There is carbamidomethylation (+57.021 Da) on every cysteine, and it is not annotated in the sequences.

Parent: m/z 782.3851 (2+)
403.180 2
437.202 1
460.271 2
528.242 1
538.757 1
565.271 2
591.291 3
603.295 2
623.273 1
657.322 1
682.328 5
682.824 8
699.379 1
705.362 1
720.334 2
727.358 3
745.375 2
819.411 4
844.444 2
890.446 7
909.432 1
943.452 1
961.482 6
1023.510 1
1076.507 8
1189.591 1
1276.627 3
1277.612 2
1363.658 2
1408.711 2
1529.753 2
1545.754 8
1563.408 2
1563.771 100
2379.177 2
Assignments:
591.291	y5+
720.334	y6+
819.411	y7+
890.446	y8+
961.482	y9+
1076.507	y10+
538.757	y10++
1189.591	y11+
1276.627	y12+
1363.658	y13+
682.328	y13++
603.295	b6+
745.375	b8+
844.444	b9+
1408.711	b14+
727.358	b8-H2O+
1563.771	precursor+
403.180	SSLD internal
682.824	y13++ isotope
Candidate: TVSSLDAAVEHINAH
Certainty: 0.99
Could also be: none in contention
Molecular formula: C66H106N20O24
Error: -8.5 ppm
Matched intensity: 84%
Backbone bonds with an ion: 10 of 14
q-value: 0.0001
Protein: glutamate-5-semialdehyde dehydrogenase (PDIGIT_LOCUS7640, A0A9W4XJT8)
Location: 338-352
Taxon: Periconia digitata
Observed mass: 1562.756 Da
Termini: one end was not made by the enzyme
Residues whose order the peaks leave open: T1-V2, H11-A14

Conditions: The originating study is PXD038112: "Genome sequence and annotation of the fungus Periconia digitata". The sample was obtained from Periconia digitata. Mycelium ground in liquid nitrogen, sequential Tris/NaCl/urea/guanidine extraction, reduction, alkylation, trypsin digestion, C18 cleanup; nanoUHPLC timsTOF Pro PASEF DDA, Aurora C18 column, 57 min gradient. Sample details: strain: Y3 (CNCM I-4278); material: mycelium. Enzymatic digestion was performed using trypsin. Data acquired on timsTOF Pro.